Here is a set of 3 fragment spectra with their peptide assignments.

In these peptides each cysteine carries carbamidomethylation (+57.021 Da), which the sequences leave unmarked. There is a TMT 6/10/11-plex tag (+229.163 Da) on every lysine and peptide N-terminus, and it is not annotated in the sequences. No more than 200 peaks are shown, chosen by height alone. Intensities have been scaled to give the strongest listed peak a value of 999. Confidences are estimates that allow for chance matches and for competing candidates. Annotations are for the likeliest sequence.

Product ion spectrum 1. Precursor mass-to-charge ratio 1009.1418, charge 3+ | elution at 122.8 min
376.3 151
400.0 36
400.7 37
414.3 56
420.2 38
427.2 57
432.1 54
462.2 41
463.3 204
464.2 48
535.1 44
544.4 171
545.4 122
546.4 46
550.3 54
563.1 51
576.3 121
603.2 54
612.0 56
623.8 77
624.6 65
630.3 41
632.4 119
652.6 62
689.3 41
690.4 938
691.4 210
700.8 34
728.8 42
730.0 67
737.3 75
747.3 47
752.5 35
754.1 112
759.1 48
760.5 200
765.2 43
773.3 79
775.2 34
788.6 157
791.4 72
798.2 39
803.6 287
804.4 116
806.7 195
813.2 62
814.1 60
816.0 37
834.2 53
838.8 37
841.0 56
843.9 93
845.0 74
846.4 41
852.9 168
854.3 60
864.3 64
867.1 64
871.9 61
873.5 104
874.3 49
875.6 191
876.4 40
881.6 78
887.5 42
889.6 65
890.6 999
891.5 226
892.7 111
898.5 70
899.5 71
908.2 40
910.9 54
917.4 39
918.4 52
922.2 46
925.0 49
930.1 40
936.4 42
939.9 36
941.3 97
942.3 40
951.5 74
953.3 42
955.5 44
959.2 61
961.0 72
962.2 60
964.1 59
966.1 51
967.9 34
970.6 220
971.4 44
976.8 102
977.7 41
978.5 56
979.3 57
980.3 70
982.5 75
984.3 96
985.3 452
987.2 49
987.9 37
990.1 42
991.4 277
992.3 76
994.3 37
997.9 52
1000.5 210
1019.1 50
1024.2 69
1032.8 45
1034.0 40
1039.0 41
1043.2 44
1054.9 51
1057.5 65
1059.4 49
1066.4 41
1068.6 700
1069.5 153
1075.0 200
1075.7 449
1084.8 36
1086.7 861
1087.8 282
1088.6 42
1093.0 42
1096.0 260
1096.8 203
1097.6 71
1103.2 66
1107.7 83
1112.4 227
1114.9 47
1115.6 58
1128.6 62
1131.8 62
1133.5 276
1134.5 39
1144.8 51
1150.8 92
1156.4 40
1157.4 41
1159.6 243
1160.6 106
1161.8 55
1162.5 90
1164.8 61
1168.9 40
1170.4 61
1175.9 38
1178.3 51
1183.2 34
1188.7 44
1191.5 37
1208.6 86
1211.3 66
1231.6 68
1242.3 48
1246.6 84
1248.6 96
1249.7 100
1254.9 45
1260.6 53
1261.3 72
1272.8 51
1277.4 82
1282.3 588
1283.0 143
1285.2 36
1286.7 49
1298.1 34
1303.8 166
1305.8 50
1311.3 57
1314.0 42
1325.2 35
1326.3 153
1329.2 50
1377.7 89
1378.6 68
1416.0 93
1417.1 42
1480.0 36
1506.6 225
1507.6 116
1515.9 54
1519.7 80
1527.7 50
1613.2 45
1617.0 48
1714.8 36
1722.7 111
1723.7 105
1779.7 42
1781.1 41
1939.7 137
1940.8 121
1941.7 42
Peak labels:
376.3	y1 +K
463.3	y2 +S
576.3	y3 +L
690.4	y4 +N
803.6	y5 +I
890.6	y6 +S
1086.7	y8 +PV
1246.6	y9 +C
1303.8	y10 +G
1519.7	y12 +SE
760.5	y12++
1075.7	y17++
632.4	b4
747.3	b5 +D
875.6	b6 +Q
1133.5	b8 +EE
1248.6	b9 +D
1377.7	b10 +E
1506.6	b11 +E
754.1	b11++
1722.7	b13 +SE
1779.7	b14 +G
1939.7	b15 +C
970.6	b15++
1068.6	b17++ +PV
1112.4	b18++ +S
1282.3	b21++ +INL
873.5	y6-NH3
414.3	b2-H2O
852.9	b13-H2O++
1159.6	b19-H2O++
464.2	y2 iso1
691.4	y4 iso1
804.4	y5 iso1
876.4	b6 iso1
891.5	y6 iso1
1087.8	y8 iso1
1134.5	b8 iso1
1378.6	b10 iso1
1507.6	b11 iso1
1723.7	b13 iso1
1940.8	b15 iso1
Ranked matches:
1. SDISDQEEDEESEGCPVSINLSK [almost certain]
Precursor error: -2.9 ppm
Protein's organism: Homo sapiens
Stretches of unproven order: S1-S4, S12-E13, P16-V17

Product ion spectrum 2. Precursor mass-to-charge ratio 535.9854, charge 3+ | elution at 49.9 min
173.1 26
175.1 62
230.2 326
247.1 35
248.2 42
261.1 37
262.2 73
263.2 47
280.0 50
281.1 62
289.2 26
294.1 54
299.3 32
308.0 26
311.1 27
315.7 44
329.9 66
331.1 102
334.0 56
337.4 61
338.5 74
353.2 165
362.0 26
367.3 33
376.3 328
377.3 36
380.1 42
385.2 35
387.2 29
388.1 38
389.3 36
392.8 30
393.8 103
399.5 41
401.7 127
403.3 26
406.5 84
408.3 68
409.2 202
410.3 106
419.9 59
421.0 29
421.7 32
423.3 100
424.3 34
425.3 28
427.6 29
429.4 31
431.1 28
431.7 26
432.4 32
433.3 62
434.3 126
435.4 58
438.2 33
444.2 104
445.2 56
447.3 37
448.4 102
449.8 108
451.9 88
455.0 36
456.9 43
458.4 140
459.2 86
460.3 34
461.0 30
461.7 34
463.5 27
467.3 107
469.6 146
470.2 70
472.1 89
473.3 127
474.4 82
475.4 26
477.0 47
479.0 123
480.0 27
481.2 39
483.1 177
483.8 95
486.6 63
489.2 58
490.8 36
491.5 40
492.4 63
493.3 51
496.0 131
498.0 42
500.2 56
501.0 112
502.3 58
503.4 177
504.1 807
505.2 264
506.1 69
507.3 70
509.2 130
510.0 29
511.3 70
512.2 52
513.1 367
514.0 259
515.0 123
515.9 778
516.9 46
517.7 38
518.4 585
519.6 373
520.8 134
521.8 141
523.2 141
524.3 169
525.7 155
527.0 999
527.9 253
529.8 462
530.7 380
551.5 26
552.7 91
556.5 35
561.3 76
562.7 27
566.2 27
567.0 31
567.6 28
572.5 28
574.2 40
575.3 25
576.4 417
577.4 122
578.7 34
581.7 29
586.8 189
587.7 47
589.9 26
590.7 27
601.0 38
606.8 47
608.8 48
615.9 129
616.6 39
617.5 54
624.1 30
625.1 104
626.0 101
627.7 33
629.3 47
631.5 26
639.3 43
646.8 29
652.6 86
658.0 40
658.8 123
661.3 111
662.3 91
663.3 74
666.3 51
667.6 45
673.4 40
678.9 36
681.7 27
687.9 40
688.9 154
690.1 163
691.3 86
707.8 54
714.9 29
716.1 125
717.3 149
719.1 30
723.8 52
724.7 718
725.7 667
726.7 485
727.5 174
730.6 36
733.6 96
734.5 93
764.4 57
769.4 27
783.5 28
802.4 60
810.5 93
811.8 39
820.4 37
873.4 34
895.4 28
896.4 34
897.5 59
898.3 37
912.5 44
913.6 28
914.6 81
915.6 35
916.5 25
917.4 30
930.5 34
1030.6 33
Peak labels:
376.3	y1 +K
576.4	y3 +AE
820.4	y5 +ED
393.8	b3++ +KAQ
458.4	b4++ +E
1030.6	b5 +D
515.9	b5++
615.9	b7++ +AE
377.3	y1 iso1
577.4	y3 iso1
Ranked matches:
1. KAQEDAEK [almost certain]
Precursor error: +0.1 ppm
Protein's organism: Homo sapiens
Stretches of unproven order: K1-Q3, A6-E7

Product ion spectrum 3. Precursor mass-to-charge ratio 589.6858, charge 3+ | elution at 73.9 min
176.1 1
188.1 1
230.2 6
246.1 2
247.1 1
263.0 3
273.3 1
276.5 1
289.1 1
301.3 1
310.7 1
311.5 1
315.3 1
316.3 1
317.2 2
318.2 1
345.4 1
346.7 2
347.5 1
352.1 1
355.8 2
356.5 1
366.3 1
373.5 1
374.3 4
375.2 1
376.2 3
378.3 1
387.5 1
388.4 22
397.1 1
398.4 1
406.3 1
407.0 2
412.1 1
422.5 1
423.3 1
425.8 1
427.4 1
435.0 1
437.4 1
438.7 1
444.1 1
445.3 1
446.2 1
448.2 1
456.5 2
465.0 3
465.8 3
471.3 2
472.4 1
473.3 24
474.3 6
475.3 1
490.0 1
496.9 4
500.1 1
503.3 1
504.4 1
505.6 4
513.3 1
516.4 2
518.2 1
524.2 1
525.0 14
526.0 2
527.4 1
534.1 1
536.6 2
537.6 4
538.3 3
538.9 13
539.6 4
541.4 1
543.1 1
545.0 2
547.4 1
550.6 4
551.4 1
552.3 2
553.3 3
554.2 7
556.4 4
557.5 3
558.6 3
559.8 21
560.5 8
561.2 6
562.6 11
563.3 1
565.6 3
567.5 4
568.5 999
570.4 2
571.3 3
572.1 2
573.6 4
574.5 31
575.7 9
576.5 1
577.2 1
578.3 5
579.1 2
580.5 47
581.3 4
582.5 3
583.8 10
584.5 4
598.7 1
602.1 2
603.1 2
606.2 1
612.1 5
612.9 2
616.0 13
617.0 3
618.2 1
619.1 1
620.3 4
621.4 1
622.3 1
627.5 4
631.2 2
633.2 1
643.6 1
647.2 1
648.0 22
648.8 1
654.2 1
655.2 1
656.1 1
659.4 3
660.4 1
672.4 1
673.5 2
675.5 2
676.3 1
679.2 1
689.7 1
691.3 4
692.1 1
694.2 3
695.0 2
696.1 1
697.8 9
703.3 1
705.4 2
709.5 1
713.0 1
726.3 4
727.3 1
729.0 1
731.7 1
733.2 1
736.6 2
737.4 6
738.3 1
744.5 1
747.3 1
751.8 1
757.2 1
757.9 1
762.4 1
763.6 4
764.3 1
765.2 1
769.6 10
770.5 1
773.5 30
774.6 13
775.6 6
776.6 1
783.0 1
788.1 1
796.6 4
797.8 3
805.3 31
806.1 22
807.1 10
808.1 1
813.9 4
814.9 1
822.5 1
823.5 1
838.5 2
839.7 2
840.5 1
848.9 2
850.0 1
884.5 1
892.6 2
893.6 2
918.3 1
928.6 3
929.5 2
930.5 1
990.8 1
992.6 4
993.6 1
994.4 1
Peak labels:
473.3	y2 +PK
388.4	b3++ +STK
574.5	b7++
648.0	b8++ +M[Oxidation]
474.3	y2 iso1
Ranked matches:
1. STKPGFAM[Oxidation]PK [highly likely]
Precursor error: -0.8 ppm
Protein's organism: Homo sapiens
Stretches of unproven order: S1-K3, P4-A7, P9-K10

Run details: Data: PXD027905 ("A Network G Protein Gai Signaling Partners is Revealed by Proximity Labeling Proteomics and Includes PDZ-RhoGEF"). Taxon: Homo sapiens. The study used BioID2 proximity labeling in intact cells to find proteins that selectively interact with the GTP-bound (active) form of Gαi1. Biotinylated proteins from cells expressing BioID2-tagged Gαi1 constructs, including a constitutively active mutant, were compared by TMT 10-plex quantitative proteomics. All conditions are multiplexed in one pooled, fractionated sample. Reduction with DTT, chloroacetamide alkylation, trypsin digestion, C18 desalting, TMT10plex labeling, pooled, high-pH reversed-phase fractionation into 8 fractions; nano-LC C18 50 cm, Orbitrap Fusion, multinotch SPS-MS3 quantitation. Proteolysis was carried out with trypsin. Spectra from Orbitrap Fusion, fragmentation method CID. Low-resolution MS/MS; allow 0.5 m/z on fragment masses.